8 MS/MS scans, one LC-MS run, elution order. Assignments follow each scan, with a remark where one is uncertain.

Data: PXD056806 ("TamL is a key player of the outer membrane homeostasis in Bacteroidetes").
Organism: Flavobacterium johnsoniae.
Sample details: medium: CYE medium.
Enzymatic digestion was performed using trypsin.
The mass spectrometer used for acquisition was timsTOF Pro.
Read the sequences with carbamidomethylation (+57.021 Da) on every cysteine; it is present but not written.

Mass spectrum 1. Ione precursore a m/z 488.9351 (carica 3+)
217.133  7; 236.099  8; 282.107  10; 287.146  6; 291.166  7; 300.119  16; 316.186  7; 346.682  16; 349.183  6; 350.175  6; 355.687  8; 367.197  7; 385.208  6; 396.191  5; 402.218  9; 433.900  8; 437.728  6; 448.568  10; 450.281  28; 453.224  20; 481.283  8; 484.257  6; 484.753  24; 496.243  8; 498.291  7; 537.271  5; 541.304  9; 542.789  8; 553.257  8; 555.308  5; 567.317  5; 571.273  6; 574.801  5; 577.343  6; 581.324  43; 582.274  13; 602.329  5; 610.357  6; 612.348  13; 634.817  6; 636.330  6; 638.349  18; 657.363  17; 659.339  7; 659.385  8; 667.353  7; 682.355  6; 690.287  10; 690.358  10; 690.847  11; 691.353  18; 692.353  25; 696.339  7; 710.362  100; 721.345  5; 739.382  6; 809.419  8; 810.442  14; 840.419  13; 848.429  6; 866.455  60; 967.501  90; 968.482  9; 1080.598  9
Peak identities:
ion	m/z
y3 +FRK	450.281
y4 +M	581.324
y4 2+	291.166
y5 +E	710.362
y5 2+	355.687
y6 +V	809.419
y7 +G	866.455
y8 +T	967.501
y8 2+	484.257
y9 +I	1080.598
b4	385.208
b5 +I	498.291
y3-NH3 2+	217.133
y5-H2O	692.353
y5-H2O 2+	346.682
y7-H2O	848.429
y12-H2O 2+	667.353
b4-H2O	367.197
b7-H2O	638.349
TIT internal	316.186
Best hit: LT(-18.01)STITGVEMFRK
Probability: 35%
Next best: LTST(-18.01)ITGVEMFRK - 30%; LTS(-18.01)TITGVEMFRK - 25%
Localization is not certain.

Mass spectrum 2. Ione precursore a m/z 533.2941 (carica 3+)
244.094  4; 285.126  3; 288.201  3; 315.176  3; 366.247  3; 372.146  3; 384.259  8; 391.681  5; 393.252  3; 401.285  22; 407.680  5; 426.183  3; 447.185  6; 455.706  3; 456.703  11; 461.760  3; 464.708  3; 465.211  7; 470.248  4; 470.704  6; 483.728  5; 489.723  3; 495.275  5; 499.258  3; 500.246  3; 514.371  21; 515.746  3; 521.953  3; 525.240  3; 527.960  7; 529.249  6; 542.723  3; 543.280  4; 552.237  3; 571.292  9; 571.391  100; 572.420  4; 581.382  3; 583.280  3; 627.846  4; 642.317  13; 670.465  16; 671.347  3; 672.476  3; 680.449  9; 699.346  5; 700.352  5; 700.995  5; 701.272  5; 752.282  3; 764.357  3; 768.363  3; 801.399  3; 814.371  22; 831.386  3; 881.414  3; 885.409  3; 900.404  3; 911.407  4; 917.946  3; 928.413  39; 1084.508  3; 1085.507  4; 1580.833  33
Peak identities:
ion	m/z
y2 +LR	288.201
y3 +L	401.285
y4 +L	514.371
y5 +G	571.391
y6 +V	670.465
b5	571.292
b6 +A	642.317
b7 +G	699.346
b8 +D	814.371
b9 +N	928.413
b9 2+	464.708
b11 +VG	1084.508
y3-NH3	384.259
b9-H2O 2+	455.706
a7	671.347
AGD internal	244.094
b11 M+1	1085.507
Best hit: LDRGEAGDNVGLLLR
Probability: 99%
Mass error: +1.3 ppm
Stretches of unproven order: L1-E5, L14-R15

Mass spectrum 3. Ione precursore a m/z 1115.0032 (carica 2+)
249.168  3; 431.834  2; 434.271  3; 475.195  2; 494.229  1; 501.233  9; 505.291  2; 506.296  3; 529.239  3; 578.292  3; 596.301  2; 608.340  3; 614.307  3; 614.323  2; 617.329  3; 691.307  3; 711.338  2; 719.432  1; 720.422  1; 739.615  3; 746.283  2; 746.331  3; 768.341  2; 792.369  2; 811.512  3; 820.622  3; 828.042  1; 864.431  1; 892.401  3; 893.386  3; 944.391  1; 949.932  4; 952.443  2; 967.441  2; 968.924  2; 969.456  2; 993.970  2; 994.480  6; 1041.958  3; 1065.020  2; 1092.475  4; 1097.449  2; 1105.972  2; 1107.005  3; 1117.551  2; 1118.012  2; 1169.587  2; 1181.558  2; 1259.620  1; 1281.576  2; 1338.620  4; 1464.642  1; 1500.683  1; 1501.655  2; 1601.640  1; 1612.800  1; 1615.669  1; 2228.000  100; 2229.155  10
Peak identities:
ion	m/z
y5	505.291
y7 +TL	719.432
y9 +CD	994.480
y14	1500.683
y15 +D	1615.669
y18 2+ +AVI	949.932
b6	501.233
b7 +I	614.307
b9 +DY	892.401
y10-NH3	1092.475
b7-H2O	596.301
b8-H2O	711.338
precursor-H2O 2+	1105.972
Best hit: N(+0.98)GASAVIDYGNGDCDTLASVTK
Probability: 85%
Next best: anything else - 15%
Mass error: +0.7 ppm
Stretches of unproven order: N1-S4, A5-V6, G10-D13, C14-D15, T16-L17, A18-K22

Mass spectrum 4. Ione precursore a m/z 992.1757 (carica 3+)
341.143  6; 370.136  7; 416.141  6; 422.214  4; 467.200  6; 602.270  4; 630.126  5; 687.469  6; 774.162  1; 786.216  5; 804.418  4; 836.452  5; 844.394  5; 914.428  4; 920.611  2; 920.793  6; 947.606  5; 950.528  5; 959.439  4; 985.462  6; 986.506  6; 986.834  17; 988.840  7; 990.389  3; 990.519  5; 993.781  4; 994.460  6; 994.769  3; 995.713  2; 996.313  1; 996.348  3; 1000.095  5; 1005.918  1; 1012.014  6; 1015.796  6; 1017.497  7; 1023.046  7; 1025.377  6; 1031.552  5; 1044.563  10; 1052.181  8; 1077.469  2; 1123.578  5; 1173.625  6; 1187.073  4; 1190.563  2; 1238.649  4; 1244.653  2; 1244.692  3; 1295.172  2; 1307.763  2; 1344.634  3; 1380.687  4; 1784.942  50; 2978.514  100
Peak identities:
ion	m/z
y11	1307.763
y16	1784.942
y20 2+	1123.578
y25 2+	1380.687
y25 3+	920.793
b9	914.428
b10 +Y	1077.469
b11 +I	1190.563
b13 +PG	1344.634
precursor-NH3 3+	986.506
precursor-NH3 3+ M+1	986.834
Best hit: LTN(+0.98)GNEVNAYIPGEGHNLQEHSIVLVR
Probability: 40%
Next best: LTNGN(+0.98)EVNAYIPGEGHNLQEHSIVLVR - 25%; LTNGNEVN(+0.98)AYIPGEGHNLQEHSIVLVR - 15%; anything else - 20%
Localization is not certain.

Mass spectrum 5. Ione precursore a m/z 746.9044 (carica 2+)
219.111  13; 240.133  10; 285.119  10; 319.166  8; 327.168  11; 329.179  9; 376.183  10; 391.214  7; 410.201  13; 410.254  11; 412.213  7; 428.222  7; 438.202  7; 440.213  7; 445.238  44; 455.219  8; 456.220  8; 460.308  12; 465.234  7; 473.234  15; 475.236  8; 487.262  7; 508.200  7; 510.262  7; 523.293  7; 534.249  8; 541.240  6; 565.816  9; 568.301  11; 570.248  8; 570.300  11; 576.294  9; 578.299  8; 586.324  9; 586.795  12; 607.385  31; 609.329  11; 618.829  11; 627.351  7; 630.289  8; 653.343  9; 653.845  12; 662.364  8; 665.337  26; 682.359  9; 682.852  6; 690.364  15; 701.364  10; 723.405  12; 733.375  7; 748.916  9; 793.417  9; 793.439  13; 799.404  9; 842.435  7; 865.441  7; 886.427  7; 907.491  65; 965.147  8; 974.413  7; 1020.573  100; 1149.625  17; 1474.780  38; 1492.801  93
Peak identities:
ion	m/z
y4	460.308
y5 +F	607.385
y7 +AD	793.439
y8 +N	907.491
y9 +L	1020.573
y13 2+	690.364
b5	473.234
b6 +L	586.324
b9 +NAD	886.427
y8-H2O 2+	445.238
y10-H2O 2+	565.816
y11-H2O 2+	609.329
y12-NH3 2+	653.343
b3-H2O	240.133
b4-H2O	327.168
b5-H2O	455.219
b6-H2O	568.301
b7-H2O	682.359
precursor	1492.801
y12-NH3 2+ M+1	653.845
Best hit: LGSSQLNADFSLIK
Probability: 90%
Mass error: +0.6 ppm
Stretches of unproven order: G2-Q5, A8-D9, S11-K14

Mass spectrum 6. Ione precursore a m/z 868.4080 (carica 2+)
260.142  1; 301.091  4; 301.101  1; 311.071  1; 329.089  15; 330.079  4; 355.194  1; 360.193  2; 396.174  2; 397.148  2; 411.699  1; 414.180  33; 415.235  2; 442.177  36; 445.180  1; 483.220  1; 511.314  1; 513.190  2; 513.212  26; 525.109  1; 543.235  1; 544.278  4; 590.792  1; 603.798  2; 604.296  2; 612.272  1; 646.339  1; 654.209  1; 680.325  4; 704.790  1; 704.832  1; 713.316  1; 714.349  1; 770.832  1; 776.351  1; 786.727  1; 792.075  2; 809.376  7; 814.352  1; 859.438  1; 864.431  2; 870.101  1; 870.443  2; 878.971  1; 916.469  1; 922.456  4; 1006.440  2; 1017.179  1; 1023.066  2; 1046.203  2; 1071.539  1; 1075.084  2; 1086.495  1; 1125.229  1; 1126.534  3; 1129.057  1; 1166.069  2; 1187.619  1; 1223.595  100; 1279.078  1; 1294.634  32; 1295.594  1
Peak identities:
ion	m/z
y6	680.325
y7 +E	809.376
y8 +I	922.456
y10 +GF	1126.534
y11 +P	1223.595
y12 +A	1294.634
b3 +CN(-17.03)A	329.089
b4 +I	442.177
b5 +A	513.212
b8 +PGF	814.352
y11-NH3 2+	603.798
a3	301.101
a4	414.180
PGFI internal	415.235
PGFIE internal	544.278
y11-NH3 2+ M+1	604.296
Best hit: CN(-17.03)AIAPGFIETEMTAK
Probability: 40%
Next best: anything else - 60%

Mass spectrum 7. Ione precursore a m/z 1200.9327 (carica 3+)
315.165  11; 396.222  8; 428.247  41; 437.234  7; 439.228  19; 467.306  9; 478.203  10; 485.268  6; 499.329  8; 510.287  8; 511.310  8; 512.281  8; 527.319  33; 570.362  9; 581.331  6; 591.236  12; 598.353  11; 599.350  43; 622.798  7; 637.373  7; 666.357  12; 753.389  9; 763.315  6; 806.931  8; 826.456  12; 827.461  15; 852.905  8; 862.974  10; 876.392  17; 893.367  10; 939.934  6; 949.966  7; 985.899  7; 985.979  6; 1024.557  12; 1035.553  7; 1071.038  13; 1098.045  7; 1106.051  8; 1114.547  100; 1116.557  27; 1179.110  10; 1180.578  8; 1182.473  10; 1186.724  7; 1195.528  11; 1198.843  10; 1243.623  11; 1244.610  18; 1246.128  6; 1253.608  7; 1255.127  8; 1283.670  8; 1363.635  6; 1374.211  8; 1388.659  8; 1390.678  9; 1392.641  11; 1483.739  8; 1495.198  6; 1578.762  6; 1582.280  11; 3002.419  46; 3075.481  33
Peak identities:
ion	m/z
y3 +YTR	439.228
y5 +NI	666.357
y6 +S	753.389
y9 +PYT	1114.547
y11 +FE	1390.678
y14 2+ +NEA	852.905
y27	3002.419
b3 +NSL	315.165
b4 +L	428.247
b5 +V	527.319
b6 +A	598.353
b8 +PM	826.456
b10 +PT	1024.557
b13 +AST	1283.670
y17-H2O 2+	985.979
b5-NH3	510.287
b6-NH3	581.331
a6	570.362
b8 M+1	827.461
Best hit: NSLLVAPMPTASTSQILGNNEAFEPYTSNIYTR picked at isotope +1
Probability: 80%
Next best: anything else - 20%

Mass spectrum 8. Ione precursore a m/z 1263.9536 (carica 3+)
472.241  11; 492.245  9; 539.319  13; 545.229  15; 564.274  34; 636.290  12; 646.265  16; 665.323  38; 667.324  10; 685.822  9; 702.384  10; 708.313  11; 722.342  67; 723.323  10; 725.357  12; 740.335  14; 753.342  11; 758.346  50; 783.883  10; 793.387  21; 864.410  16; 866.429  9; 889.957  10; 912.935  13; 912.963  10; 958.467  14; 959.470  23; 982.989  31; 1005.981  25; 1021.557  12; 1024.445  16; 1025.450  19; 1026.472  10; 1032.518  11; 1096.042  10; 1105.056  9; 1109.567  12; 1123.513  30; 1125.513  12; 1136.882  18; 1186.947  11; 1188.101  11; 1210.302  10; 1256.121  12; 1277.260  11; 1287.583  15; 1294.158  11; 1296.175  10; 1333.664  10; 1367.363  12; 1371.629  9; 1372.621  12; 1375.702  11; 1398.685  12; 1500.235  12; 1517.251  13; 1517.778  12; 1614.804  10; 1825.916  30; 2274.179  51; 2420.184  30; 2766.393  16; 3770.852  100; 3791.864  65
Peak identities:
ion	m/z
y5	564.274
y6 +T	665.323
y7 +G	722.342
y8 +A	793.387
y9 +A	864.410
y10 +C	1024.445
y11 +V	1123.513
y17 2+	912.963
y19 2+ +DA	1005.981
y21 2+ +VV	1105.056
y25 2+	1294.158
b8	758.346
b10 +TV	958.467
b23	2274.179
y21-H2O 2+	1096.042
y31-NH3 2+	1614.804
b8-H2O	740.335
VTQY internal	492.245
PLVTQ internal	539.319
PLVTQY internal	702.384
b10 M+1	959.470
y10 M+1	1025.450
Best hit: GCPGTATITVDEPAPIVVDAPLVTQYVCAAGTNTSSR picked at isotope +1
Probability: 90%
Stretches of unproven order: G1-I8, T9-V10, D11-E12, P13-I16, D19-A20, P21-V23, T24-Y26, N33-R37